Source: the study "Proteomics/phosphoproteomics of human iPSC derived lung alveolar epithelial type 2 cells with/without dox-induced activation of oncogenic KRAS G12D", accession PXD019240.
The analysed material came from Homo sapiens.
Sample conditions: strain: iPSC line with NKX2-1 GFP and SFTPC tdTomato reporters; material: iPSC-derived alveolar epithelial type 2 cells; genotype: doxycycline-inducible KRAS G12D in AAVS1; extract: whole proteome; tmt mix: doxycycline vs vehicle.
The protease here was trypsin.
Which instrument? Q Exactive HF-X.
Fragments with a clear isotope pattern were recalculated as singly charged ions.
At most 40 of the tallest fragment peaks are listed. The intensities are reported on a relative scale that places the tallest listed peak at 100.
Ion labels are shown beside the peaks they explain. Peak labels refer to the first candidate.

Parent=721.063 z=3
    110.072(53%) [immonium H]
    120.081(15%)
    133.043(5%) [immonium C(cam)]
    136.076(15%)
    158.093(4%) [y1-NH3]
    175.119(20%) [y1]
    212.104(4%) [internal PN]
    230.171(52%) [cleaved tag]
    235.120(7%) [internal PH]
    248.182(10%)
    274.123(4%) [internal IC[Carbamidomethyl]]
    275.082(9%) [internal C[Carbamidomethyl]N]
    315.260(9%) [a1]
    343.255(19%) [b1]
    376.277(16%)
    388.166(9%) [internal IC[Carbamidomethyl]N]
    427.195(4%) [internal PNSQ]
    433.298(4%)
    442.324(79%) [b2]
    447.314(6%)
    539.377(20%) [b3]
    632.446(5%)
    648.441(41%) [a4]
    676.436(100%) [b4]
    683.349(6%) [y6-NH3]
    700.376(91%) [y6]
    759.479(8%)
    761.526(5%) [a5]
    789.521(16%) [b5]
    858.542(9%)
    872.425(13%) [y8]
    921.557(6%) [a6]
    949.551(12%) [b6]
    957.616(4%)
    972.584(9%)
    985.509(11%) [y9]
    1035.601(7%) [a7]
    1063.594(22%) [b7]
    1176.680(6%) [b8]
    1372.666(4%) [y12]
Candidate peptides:
1. [TMT6plex]-IVPHIC[Carbamidomethyl]NLLGDPNSQVR [99%]
Modifications: a TMT 6/10/11-plex tag on the N-terminus and carbamidomethylation on C6 | Chemical formula: C91[13C]4H158N27[15N]O27S | Monoisotopic mass: 2160.1676 Da | Share of listed intensity explained: 86% | Bond coverage: 11 of 16 | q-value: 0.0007 | Protein: CLIP-associating protein 1 (CLASP1, Q7Z460) | Taxon: Homo sapiens | Residues whose order the peaks leave open: G10-D11, P12-V16